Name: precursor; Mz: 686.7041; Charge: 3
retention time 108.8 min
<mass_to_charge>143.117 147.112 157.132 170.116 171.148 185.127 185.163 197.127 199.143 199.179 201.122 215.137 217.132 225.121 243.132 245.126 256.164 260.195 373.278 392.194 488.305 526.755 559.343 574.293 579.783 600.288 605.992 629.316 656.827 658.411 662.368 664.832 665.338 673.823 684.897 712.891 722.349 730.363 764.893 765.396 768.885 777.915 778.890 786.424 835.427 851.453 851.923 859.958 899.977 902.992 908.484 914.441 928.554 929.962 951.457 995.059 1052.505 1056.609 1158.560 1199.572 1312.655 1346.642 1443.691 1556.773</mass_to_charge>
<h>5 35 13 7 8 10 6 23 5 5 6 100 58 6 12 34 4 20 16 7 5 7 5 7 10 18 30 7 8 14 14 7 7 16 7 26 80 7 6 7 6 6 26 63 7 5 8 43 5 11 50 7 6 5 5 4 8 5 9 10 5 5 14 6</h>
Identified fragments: a2 (215.14), y14^2+ (786.42), PF-CO internal (217.13), y16^2+ (908.48), y15^2+ (859.96), y1 (147.11), PF internal (245.13), y16^3+ (605.99), y13^2+ (712.89), y2 (260.20), y3 (373.28), y12^2+ (662.37), y6 (658.41), b2 (243.13), PFF internal (392.19), b2-H2O (225.12), VT internal (201.12), y14-NH3^2+ (777.92), y4 (488.31), y16-NH3^2+ (899.98), y5 (559.34), y15-NH3^2+ (851.45)
Matches:
* EIPFFTGHRVTDVADLIK | 0.99
Modifications: none
Elemental formula: C95H148N24O27
Precursor mass error: -2.0 ppm
Cleavages seen: 11 of 17
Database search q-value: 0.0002
Measured neutral mass: 2057.090 Da
Order taken from the database: E1-I2, G7-D12

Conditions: Experimental condition: organism: Homo sapiens; material: dental calculus (archaeological). Proteins were digested with trypsin. MS/MS on Q Exactive Plus, fragmentation by HCD.